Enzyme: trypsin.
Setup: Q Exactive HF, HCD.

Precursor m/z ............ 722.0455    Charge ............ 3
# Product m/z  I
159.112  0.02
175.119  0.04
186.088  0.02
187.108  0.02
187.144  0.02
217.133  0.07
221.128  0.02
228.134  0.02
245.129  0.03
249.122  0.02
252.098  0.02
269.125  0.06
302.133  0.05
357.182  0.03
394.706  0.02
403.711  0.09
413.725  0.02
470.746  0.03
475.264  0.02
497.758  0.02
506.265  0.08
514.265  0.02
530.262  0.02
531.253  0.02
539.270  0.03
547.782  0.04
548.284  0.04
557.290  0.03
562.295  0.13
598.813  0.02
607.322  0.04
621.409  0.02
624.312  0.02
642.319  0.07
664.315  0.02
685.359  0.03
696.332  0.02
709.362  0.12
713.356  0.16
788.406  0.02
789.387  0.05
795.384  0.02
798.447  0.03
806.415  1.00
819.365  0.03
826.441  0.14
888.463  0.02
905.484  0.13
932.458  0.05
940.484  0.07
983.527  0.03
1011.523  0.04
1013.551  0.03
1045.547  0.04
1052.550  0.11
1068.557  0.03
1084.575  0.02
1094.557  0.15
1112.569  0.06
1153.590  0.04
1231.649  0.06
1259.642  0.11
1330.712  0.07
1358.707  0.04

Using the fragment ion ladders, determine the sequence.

Precursor m/z 722.0455 at 3+ works out to 2163.115 Da neutral mass.

Stepping through the y ions from the C-terminus, beginning from water plus a proton (19.018):
y1 175.119: +156.101 = R
y(n) 475.264: +300.145 = a gap (residues unknown)
y(n) 562.295: +87.031 = S
y(n) 709.362: +147.067 = F
y(n) 806.415: +97.053 = P
y(n) 905.484: +99.069 = V
y(n) 1052.550: +147.066 = F
y(n) 1153.590: +101.040 = T
The whole peptide (MH+) lies 1010.53 above the last y ion, matching a gap (residues unknown)

b series, N-terminal end first, starting from the mass of a proton (1.007):
b(n) 514.265: +513.258 = a gap (residues unknown)
b(n) 642.319: +128.054 = Q
b(n) 713.356: +71.037 = A
b(n) 826.441: +113.085 = L/I
b(n) 940.484: +114.043 = N
b(n) 1011.523: +71.039 = A
b(n) 1112.569: +101.046 = T
b(n) 1259.642: +147.073 = F
b(n) 1358.707: +99.065 = V

So far the sequence reads [513.258]QALNATFVPFS[300.145]R, with masses in place of the unread parts. Mass does not tell L from I, so L stands for either.

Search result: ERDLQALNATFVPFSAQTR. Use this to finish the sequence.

- ERDL: calculated 513.255, observed 513.258
- AQT: calculated 300.143, observed 300.145
The whole peptide comes to 2163.107 Da, against 2163.115 measured.

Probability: 99%
Assigned peaks:
175.119 y1
186.088 NA internal
217.133 PF-28 internal
228.134 LN internal
245.129 PF internal
249.122 b4-17(2+)
269.125 b2-17
357.182 b6(2+)
394.706 y7-18(2+)
403.711 y7(2+)
413.725 b7(2+)
470.746 b8(2+)
475.264 y4
506.265 b9(2+)
514.265 b4
531.253 PFSAQ internal
547.782 b10-18(2+)
548.284 b10-18(2+) isotope
562.295 y5
624.312 b5-18
642.319 b5
685.359 a6
696.332 b6-17
709.362 y6
713.356 b6
788.406 y7-18
789.387 y7-17
798.447 a7
806.415 y7
826.441 b7
888.463 y8-17
905.484 y8
940.484 b8
983.527 a9
1011.523 b9
1052.550 y9
1084.575 a10
1094.557 b10-18
1112.569 b10
1153.590 y10
1231.649 a11
1259.642 b11
1330.712 a12
1358.707 b12